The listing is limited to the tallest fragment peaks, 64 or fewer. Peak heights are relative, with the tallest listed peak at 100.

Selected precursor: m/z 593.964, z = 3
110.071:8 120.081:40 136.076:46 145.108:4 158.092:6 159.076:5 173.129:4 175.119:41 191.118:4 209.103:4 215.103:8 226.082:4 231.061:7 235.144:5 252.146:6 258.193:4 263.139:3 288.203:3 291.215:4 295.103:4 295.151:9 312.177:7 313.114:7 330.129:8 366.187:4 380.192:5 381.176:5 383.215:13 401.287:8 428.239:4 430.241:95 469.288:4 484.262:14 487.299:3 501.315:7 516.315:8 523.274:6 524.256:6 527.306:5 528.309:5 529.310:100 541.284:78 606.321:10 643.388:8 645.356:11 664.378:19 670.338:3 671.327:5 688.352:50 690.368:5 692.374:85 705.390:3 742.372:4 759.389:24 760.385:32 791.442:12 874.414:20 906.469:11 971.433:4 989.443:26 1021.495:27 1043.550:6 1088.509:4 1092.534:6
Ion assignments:
| m/z | ion |
|---|---|
| 529.310 | b4 |
| 430.241 | b3 |
| 692.374 | b5 |
| 541.284 | y5 |
| 688.352 | y6 |
| 136.076 | immonium Y |
| 175.119 | y1 |
| 120.081 | immonium F |
| 1021.495 | b8 |
| 989.443 | y9 |
| 759.389 | y7 |
| 874.414 | y8 |
| 664.378 | a5 |
| 484.262 | y4 |
| 383.215 | y3 |
| 791.442 | b6 |
| 906.469 | b7 |
| 295.151 | y2-NH3 |
| 330.129 | internal VN[+0.9840]D |
| 110.071 | immonium H |
| 215.103 | internal DV |
| 501.315 | a4 |
| 231.061 | internal N[+0.9840]D |
| 312.177 | y2 |
| 524.256 | y5-NH3 |
| 523.274 | y5-H2O |
| 1092.534 | b9 |
| 158.092 | y1-NH3 |
| 235.144 | internal VY-CO |
| 671.327 | y6-NH3 |
| 159.076 | internal GT |
| 258.193 | b1 |
| 145.108 | whole tag |
| 1088.509 | y10 |
| 209.103 | internal AH |
| 971.433 | y9-H2O |
| 366.187 | y3-NH3 |
| 670.338 | y6-H2O |
| 263.139 | internal VY |
Likeliest peptide: [+144.1021]-LGDVYVN[+0.9840]DAFGTAHR, 99%
Chemical formula: C76[13C]3H118N21[15N]O25
Calculated mass: 1778.8709 Da
Matched intensity: 83%
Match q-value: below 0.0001
Precursor neutral mass: 1778.870 Da

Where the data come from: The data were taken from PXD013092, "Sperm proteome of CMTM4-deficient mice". Origin (species): Mus musculus. Experimental condition: material: sperm; itraq mix: Cmtm4 knockout and wild type. The sample was digested using trypsin. Recorded on Q Exactive.